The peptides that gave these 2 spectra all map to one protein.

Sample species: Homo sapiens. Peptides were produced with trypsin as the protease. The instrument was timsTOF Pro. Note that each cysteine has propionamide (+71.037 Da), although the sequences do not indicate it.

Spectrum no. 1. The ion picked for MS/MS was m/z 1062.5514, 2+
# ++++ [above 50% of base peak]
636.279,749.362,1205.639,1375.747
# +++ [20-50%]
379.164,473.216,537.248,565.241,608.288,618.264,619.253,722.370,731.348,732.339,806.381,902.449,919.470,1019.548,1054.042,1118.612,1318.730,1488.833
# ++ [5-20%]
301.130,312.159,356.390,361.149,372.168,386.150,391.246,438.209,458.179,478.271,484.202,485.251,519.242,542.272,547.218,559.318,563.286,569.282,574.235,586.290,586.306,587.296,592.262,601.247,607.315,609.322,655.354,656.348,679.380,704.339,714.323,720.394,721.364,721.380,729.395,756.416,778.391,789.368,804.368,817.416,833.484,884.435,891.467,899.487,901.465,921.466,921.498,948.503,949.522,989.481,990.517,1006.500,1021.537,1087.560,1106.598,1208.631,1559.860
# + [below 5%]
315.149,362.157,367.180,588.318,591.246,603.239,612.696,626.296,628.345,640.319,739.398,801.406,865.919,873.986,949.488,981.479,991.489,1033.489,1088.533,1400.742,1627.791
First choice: YTNWAIGLSVADLIESMLK [confident, 99%]
Assignments: y4 478.271; y5 607.315; y6 720.394; y7 833.484; y8 948.503; y9 1019.548; y10 1118.612; y11 1205.639; y12 1318.730; y13 1375.747; y14 1488.833; y15 1559.860; b3 379.164; b4 565.241; b5 636.279; b6 749.362; b7 806.381; b8 919.470; b9 1006.500; y13-H2O 2+ 679.380; y17-H2O 2+ 921.498; b3-H2O 361.149; b5-H2O 618.264; b5-NH3 619.253; b6-H2O 731.348; b6-NH3 732.339; b7-NH3 789.368; b8-H2O 901.465; b8-NH3 902.449; b9-NH3 989.481; b10-H2O 1087.560; b10-NH3 1088.533; a4 537.248; a6 721.364; a7 778.391; a8 891.467; precursor-NH3 2+ 1054.042; NW internal 301.130; NWA internal 372.168; TNWA internal 473.216; NWAI internal 485.251

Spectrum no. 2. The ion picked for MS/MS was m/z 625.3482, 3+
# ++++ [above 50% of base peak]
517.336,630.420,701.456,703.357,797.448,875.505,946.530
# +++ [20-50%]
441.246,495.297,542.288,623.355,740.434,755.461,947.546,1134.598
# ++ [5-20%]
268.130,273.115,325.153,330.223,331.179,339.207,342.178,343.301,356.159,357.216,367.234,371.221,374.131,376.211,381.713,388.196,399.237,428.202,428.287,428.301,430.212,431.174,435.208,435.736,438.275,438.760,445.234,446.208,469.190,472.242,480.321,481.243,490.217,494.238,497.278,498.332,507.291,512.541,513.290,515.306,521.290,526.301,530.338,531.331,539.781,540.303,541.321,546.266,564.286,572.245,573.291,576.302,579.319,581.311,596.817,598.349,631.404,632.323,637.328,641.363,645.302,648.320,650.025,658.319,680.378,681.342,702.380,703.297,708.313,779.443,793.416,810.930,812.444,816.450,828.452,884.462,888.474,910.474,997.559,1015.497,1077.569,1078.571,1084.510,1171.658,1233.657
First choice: TVVGVGQVGMACAISILGK [confident, 99%]
Assignments: y5 517.336; y6 630.420; y7 701.456; y8 875.505; y9 946.530; y10 1077.569; y11 1134.598; y12 1233.657; b4 357.216; b7 641.363; b8 740.434; b9 797.448; y17-H2O 2+ 828.452; b4-H2O 339.207; b5-H2O 438.275; b6-H2O 495.297; b7-H2O 623.355; b9-H2O 779.443; b10-H2O 910.474; GVGQ internal 342.178; ACAI internal 430.212; CAIS internal 446.208

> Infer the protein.
L-lactate dehydrogenase B chain (LDHB, P07195).

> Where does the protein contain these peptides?
TVVGVGQVGMACAISILGK (25-43), YTNWAIGLSVADLIESMLK (248-266).

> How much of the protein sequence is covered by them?
38/334 residues (11%).